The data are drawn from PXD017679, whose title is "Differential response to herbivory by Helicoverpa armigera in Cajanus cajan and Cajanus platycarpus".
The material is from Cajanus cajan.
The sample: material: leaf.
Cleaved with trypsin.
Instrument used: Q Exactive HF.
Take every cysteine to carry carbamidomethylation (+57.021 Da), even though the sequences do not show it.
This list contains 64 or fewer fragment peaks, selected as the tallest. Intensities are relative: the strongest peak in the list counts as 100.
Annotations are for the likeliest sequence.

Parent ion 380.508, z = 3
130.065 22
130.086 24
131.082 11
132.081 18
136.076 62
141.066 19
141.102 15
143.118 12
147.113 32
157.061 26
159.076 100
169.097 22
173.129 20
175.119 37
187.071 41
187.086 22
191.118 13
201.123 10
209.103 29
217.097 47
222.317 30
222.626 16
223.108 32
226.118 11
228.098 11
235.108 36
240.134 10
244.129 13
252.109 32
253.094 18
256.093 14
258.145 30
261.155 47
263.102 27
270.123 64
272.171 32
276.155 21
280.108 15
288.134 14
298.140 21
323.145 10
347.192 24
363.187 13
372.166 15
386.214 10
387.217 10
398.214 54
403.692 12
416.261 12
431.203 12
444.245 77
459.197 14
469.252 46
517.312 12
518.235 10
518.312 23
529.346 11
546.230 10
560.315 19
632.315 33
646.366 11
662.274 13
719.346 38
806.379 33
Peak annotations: 130.086 -> y(1)-17, 131.082 -> y(2)^2, 136.076 -> imm(Y), 147.113 -> y(1), 235.108 -> a(2), 244.129 -> y(2)-17, 261.155 -> y(2), 263.102 -> b(2), 323.145 -> internal AHN, 372.166 -> internal YAH, 398.214 -> y(3), 403.692 -> y(7)^2, 459.197 -> internal SYAH, 469.252 -> y(4), 632.315 -> y(5), 719.346 -> y(6), 806.379 -> y(7)
Best candidate: FDASSYAHNK 0.99
Modifications: none
Chemical formula: C50H70N14O17
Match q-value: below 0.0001
Source protein: Polygalacturonase inhibitor 2 (KK1_030422, A0A151RZE1)
Order not shown by the fragments: F1-D2